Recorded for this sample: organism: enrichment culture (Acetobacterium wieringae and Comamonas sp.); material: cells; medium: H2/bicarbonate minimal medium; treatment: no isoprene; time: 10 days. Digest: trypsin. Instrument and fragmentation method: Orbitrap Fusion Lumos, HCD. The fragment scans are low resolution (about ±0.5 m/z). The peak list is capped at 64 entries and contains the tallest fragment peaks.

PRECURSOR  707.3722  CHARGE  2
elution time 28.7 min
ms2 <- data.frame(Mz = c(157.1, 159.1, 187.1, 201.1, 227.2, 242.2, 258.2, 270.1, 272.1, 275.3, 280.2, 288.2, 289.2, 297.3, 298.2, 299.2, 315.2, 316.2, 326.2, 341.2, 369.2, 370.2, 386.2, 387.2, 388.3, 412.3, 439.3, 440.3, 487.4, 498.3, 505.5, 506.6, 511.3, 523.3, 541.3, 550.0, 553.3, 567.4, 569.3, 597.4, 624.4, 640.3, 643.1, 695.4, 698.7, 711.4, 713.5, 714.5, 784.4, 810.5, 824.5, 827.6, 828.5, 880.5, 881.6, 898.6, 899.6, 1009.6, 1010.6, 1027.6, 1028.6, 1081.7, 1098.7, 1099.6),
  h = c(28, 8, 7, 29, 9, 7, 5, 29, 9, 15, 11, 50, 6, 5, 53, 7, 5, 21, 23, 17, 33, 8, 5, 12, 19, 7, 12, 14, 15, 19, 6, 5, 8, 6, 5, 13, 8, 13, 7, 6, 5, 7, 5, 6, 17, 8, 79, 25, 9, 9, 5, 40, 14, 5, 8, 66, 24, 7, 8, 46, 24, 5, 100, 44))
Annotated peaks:
* 275.3 = y2+
* 388.3 = y3+
* 487.4 = y4+
* 713.5 = y6+
* 827.6 = y7+
* 898.6 = y8+
* 1027.6 = y9+
* 1098.7 = y10+
* 550.0 = y10++
* 643.1 = y11++
* 316.2 = b2+
* 387.2 = b3+
* 258.2 = y2-NH3+
* 695.4 = y6-H2O+
* 810.5 = y7-NH3+
* 881.6 = y8-NH3+
* 1010.6 = y9-NH3+
* 1081.7 = y10-NH3+
* 298.2 = b2-H2O+
* 369.2 = b3-H2O+
* 498.3 = b4-H2O+
* 569.3 = b5-H2O+
* 288.2 = a2+
* 698.7 = precursor-H2O++
* 159.1 = imm W
* 370.2 = b3-H2O+ iso1
* 714.5 = y6+ iso1
* 828.5 = y7+ iso1
* 899.6 = y8+ iso1
* 1028.6 = y9+ iso1
* 1099.6 = y10+ iso1
Suggested sequence: EWAEANPEVLKK
Certainty: 0.99
Modified residues: none
Share of listed intensity explained: 70%
Residues whose order the peaks leave open: P7-E8